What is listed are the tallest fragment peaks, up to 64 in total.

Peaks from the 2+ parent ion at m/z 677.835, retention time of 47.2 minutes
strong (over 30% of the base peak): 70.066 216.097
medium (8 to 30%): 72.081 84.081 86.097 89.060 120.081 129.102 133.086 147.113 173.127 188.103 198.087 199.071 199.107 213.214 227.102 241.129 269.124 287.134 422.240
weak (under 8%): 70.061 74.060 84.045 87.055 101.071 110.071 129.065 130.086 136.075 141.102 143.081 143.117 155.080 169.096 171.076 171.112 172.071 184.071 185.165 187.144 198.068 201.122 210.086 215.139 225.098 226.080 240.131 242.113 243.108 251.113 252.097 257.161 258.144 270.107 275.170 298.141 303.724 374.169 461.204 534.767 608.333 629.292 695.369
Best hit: NTAPEFSSVFQK [0.99]
Mods: none | Formula: C61H91N15O20 | Intensity explained: 67% | Observed mass: 1353.655 Da | Termini: one end was not made by the enzyme | Order not shown by the fragments: N1-T2, P4-F6, S8-V9
What each peak is:
- y1, 147.113
- y2, 275.170
- y3, 422.240
- y5, 608.333
- y6, 695.369
- y9++, 534.767
- b2, 216.097
- b3, 287.134
- y1-H2O, 129.102
- y1-NH3, 130.086
- y2-H2O, 257.161
- y2-NH3, 258.144
- b2-H2O, 198.087
- b2-NH3, 199.071
- b3-H2O, 269.124
- b3-NH3, 270.107
- a1, 87.055
- a2, 188.103
- internal-AP-CO, 141.102
- internal-AP, 169.096
- internal-PE-CO, 199.107
- internal-PE, 227.102
- internal-APE, 298.141
- internal-PEF, 374.169
- internal-PEFS, 461.204
- immonium P, 70.066
- immonium V, 72.081
- immonium T, 74.060
- immonium E-H2O, 84.045
- immonium K-NH3, 84.081
- immonium Q, 101.071
- immonium F, 120.081

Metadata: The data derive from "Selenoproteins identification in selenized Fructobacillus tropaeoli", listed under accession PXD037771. Organism: Fructobacillus tropaeoli. Sample conditions: strain: CRL 2034; material: cell-free extract; medium: MRSf; time: 24 h growth; extract: size-exclusion chromatography selenium peak fraction, trypsin digest. Enzyme: trypsin. The spectra come from Q Exactive HF, and fragmentation was by HCD.